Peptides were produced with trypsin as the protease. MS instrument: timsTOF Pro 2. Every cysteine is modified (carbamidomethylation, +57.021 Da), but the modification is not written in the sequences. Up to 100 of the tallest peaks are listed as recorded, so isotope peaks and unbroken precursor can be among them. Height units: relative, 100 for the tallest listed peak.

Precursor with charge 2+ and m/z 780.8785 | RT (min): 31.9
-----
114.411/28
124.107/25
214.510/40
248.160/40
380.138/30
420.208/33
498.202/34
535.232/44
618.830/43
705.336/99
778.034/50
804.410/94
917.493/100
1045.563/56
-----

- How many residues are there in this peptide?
  15 residues long.

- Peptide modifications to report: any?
  No, none to report.

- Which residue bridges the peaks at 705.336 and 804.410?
  Taking the difference yields 99.074, in agreement with valine (V), residue mass 99.068.

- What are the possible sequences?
  * SDANQQIVAVDGDTK	confident, 99%

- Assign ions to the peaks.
  917.493 y9+ | 705.336 y7+ | 804.410 y8+ | 535.232 y5+ | 248.160 y2+ | 420.208 y4+

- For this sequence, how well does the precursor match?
  That is an error of -0.2 ppm, since the calculated m/z is 780.8786.

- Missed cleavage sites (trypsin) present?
  Zero.